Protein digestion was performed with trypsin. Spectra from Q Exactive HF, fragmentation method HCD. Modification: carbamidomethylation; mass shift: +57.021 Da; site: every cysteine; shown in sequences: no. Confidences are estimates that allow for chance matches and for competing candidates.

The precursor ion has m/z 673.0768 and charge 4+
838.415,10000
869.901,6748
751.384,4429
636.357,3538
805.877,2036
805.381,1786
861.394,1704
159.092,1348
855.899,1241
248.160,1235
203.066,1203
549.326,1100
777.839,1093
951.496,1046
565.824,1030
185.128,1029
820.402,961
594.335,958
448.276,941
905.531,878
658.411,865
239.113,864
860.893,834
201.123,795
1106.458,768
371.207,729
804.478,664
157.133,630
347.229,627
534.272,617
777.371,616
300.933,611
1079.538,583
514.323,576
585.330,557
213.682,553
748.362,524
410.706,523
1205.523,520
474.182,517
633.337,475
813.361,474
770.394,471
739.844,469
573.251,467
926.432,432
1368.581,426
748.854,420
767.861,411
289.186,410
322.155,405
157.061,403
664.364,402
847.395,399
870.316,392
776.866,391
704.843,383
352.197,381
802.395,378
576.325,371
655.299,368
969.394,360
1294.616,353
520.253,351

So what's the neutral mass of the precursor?
M = (m/z − 1.00728) × 4 = 2688.278 Da.

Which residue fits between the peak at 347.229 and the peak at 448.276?
Gap of 101.047 observed, consistent with residue mass 101.048 for threonine (T).

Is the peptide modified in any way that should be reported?
The answer is no.

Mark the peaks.
248.160	y2
347.229	y3
448.276	y4
549.326	y5
636.357	y6
751.384	y7
838.415	y8
951.496	y9
805.877	y16(2+)
185.128	b2
371.207	b3
534.272	b4
633.337	b5
770.394	b6
1079.538	b9
1294.616	b11
704.843	b12(2+)
748.362	b13(2+)
776.866	b14(2+)
805.381	b15(2+)
869.901	b16(2+)
926.432	b17(2+)
820.402	y8-18
410.706	y8-18(2+)
739.844	b13-17(2+)
767.861	b14-18(2+)
860.893	b16-18(2+)
861.394	b16-17(2+)
157.133	a2
201.123	internal IS
203.066	internal SD
239.113	internal HT
520.253	internal AWYV
159.092	W immonium
777.371	b14(2+) iso1

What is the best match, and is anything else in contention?
* IAWYVHTAHTNNSGGEISDSTTVTK | 99%

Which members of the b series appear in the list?
b2, b3, b4, b5, b6, b9, b11, b12, b13, b14, b15, b16 and b17.

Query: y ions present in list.
y2, y3, y4, y5, y6, y7, y8, y9 and y16.

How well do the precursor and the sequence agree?
m/z calculated: 673.0768. Resulting error: 0.0 ppm.